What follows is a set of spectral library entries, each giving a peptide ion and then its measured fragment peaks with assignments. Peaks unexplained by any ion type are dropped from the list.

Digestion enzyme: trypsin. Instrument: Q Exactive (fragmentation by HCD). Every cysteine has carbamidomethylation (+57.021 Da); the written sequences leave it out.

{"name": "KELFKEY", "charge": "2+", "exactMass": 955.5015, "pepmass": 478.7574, "mz": [84.045, 84.081, 86.097, 101.108, 102.055, 120.081, 136.076, 182.081, 240.134, 241.118, 258.144, 293.113, 353.218, 354.201, 371.229, 379.707, 388.222, 389.254, 390.202, 405.213, 439.219, 470.244, 490.302, 500.287, 518.297, 586.288, 646.391, 699.371, 828.412], "intensity": [3, 100, 16, 6, 6, 9, 19, 16, 10, 6, 4, 11, 2, 3, 2, 4, 3, 2, 2, 4, 7, 6, 2, 2, 7, 3, 3, 2, 3], "assignment": ["imm. E-H2O", "imm. K-NH3", "imm. L/I", "a1", "imm. E", "imm. F", "imm. Y", "y1", "b2-H2O", "b2-NH3", "b2", "y2-H2O", "b3-H2O", "b3-NH3", "b3", "b6-NH3 2+", "b6 2+", "internal LFK", "internal ELF", "internal FKE", "y3", "precursor-NH3 2+", "a4", "b4-H2O", "b4", "y4", "b5", "y5", "y6"]}
How sure: 99%

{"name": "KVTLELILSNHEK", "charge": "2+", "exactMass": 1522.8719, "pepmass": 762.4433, "mz": [110.072, 129.102, 130.086, 147.113, 187.144, 200.176, 201.124, 210.160, 215.139, 228.170, 243.134, 252.109, 258.145, 267.109, 276.156, 329.218, 344.182, 356.217, 413.214, 414.307, 442.302, 457.267, 468.184, 527.257, 571.348, 597.262, 614.289, 648.860, 656.432, 684.427, 689.390, 698.392, 710.345, 727.373, 753.435, 753.931, 797.514, 823.430, 840.458, 910.594, 953.542, 1064.569, 1065.566, 1082.583, 1195.665, 1278.699, 1279.698, 1296.716, 1395.785], "intensity": [17, 100, 3, 6, 9, 7, 4, 7, 9, 13, 4, 4, 7, 5, 6, 9, 10, 3, 14, 6, 6, 6, 4, 7, 5, 3, 20, 4, 4, 6, 5, 4, 4, 22, 6, 9, 9, 4, 17, 3, 18, 3, 6, 22, 12, 4, 5, 25, 6], "assignment": ["imm. H", "y1-H2O", "y1-NH3", "y1", "internal TL-CO", "a2", "internal VT", "b2-H2O", "internal TL", "b2", "internal LE", "internal NH", "y2-H2O", "internal HE", "y2", "b3", "internal TLE", "internal LEL", "y3", "a4", "b4", "internal TLEL", "internal SNHE", "y4", "b5", "y5-NH3", "y5", "y11 2+", "a6", "b6", "b12 2+", "y12 2+", "y6-NH3", "y6", "precursor-H2O 2+", "precursor-NH3 2+", "b7", "y7-NH3", "y7", "b8", "y8", "y9-H2O", "y9-NH3", "y9", "y10", "y11-H2O", "y11-NH3", "y11", "y12"]}
How sure: 99%

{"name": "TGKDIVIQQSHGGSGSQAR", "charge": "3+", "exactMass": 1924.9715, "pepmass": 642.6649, "mz": [175.119, 185.165, 186.123, 201.123, 213.159, 229.118, 242.150, 244.129, 269.160, 287.171, 301.150, 328.187, 341.218, 384.187, 402.198, 428.704, 441.271, 472.220, 487.287, 515.282, 518.268, 527.246, 527.741, 536.251, 589.973, 591.273, 591.770, 600.280, 600.777, 614.350, 636.990, 637.326, 656.820, 657.320, 662.321, 697.845, 698.344, 706.354, 706.855, 719.342, 727.434, 754.389, 762.898, 763.395, 820.410, 820.909, 856.402, 943.433, 1054.471, 1071.489, 1199.552, 1312.634], "intensity": [15, 14, 39, 16, 9, 26, 12, 7, 7, 15, 7, 28, 7, 19, 67, 28, 8, 11, 12, 21, 7, 4, 10, 14, 17, 21, 44, 21, 23, 18, 8, 11, 46, 51, 26, 8, 9, 42, 54, 100, 13, 7, 21, 29, 45, 58, 37, 40, 7, 23, 23, 8], "assignment": ["y1", "internal IV-CO", "internal GK", "internal DI-CO", "internal IV", "internal DI", "internal IQ", "internal KD", "b3-H2O", "b3", "internal GKD", "internal DIV", "internal VIQ", "b4-H2O", "b4", "y9 2+", "internal DIVI", "y10 2+", "a5", "b5", "y5", "y11-H2O 2+", "y11-NH3 2+", "y11 2+", "y17 3+", "y12-H2O 2+", "y12-NH3 2+", "y12 2+", "y12 2+ M+1", "b6", "precursor-NH3 3+", "precursor-NH3 3+ M+1", "y13 2+", "y13 2+ M+1", "y7", "y14-NH3 2+", "y14-NH3 2+ M+1", "y14 2+", "y14 2+ M+1", "y8", "b7", "y15-NH3 2+", "y15 2+", "y15 2+ M+1", "y16 2+", "y16 2+ M+1", "y9", "y10", "y11-NH3", "y11", "y12", "y13"]}
How sure: 99%

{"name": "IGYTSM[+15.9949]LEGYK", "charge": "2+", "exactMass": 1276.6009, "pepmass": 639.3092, "mz": [102.055, 129.102, 130.086, 136.076, 143.118, 147.113, 171.076, 171.113, 189.087, 193.097, 221.092, 237.123, 243.134, 247.107, 265.118, 304.129, 310.176, 322.140, 334.176, 367.197, 478.230, 496.241, 573.761, 609.324, 692.360, 756.358, 779.394, 843.391, 880.439, 944.437, 1043.503, 1100.525, 1107.502, 1164.522], "intensity": [6, 17, 7, 100, 7, 14, 3, 14, 1, 9, 5, 10, 2, 3, 6, 2, 2, 3, 3, 15, 2, 6, 1, 5, 4, 5, 12, 14, 12, 18, 3, 14, 4, 17], "assignment": ["imm. E", "y1-H2O", "y1-NH3", "imm. Y", "a2", "y1", "internal TS-H2O", "b2", "internal TS", "internal GY-CO", "internal GY", "internal YT-CO", "internal LE", "internal YT-H2O", "internal YT", "internal GYT-H2O", "y2", "internal GYT", "b3", "y3", "y4-H2O", "y4", "y10-H2O 2+", "y5", "y6-CH4SO", "y6", "y7-CH4SO", "y7", "y8-CH4SO", "y8", "y9-CH4SO", "y10-CH4SO", "y9", "y10"]}
How sure: 99%